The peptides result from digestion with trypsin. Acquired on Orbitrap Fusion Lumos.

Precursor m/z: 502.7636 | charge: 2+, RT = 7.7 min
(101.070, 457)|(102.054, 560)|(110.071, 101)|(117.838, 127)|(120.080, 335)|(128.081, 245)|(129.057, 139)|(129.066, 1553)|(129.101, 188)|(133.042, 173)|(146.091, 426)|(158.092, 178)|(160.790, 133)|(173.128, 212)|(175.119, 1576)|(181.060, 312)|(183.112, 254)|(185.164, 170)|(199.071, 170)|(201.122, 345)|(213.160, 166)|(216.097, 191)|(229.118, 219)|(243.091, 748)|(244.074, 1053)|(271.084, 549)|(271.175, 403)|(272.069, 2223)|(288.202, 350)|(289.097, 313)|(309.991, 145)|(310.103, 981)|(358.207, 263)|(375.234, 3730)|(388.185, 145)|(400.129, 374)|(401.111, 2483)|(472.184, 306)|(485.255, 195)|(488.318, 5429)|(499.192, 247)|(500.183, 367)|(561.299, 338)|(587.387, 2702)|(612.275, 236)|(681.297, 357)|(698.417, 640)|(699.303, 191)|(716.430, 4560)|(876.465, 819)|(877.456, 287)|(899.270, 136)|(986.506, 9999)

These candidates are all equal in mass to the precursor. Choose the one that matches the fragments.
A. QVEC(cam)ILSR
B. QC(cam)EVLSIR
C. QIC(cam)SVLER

B
Matched b and y ion counts: 4 for A, 8 for B and 2 for C.

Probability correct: 0.99
Peak labels:
101.070,a1
102.054,Imm-E
133.042,Imm-C(cam)
158.092,y1-NH3
173.128,internal LS-CO
175.119,y1
183.112,internal LS-H2O
185.164,internal VL-CO
201.122,internal LS
213.160,internal VL
229.118,internal EV
271.084,b2-H2O
271.175,y2-NH3
272.069,b2-NH3
288.202,y2
289.097,b2
358.207,y3-NH3
375.234,y3
400.129,b3-H2O
401.111,b3-NH3
488.318,y4
499.192,b4-H2O
500.183,b4-NH3
587.387,y5
612.275,b5-H2O
698.417,y6-H2O
716.430,y6
876.465,y7